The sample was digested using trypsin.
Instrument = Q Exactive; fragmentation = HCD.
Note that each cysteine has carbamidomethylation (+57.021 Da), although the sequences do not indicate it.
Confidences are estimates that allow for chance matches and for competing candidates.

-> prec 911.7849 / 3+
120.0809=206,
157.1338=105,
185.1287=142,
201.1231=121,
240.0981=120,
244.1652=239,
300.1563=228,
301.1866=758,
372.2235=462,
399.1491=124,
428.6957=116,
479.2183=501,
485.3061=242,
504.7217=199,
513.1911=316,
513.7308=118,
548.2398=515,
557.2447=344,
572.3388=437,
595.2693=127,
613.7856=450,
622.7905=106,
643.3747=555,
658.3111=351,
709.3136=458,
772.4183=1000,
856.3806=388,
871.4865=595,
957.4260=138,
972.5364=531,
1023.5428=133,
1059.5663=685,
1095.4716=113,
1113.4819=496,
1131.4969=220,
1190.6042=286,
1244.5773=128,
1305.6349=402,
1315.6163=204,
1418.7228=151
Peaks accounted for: 244.1652 is y2, 301.1866 is y3, 372.2235 is y4, 485.3061 is y5, 572.3388 is y6, 643.3747 is y7, 772.4183 is y8, 871.4865 is y9, 972.5364 is y10, 1059.5663 is y11, 1190.6042 is y12, 1305.6349 is y13, 1418.7228 is y14, 513.1911 is b5, 709.3136 is b7, 856.3806 is b8, 957.4260 is b9, 1131.4969 is b11, 1244.5773 is b12, 1315.6163 is b13, 1113.4819 is b11-H2O, 157.1338 is internal LA-CO, 185.1287 is internal LA, 201.1231 is internal SL, 300.1563 is internal ALD, 399.1491 is internal PGDE, 595.2693 is internal PGDEPV, 120.0809 is imm F
Sequences that fit:
- NPGDEPVFTSSLALDMSTVEASLAGPK	fairly high
- PNGDEPVFTSSLALDMSTVEASLAGPK	very low
These differ by one swap of neighbours.
Mods: none | Precursor error: +4.2 ppm | Share of listed intensity explained: 76% | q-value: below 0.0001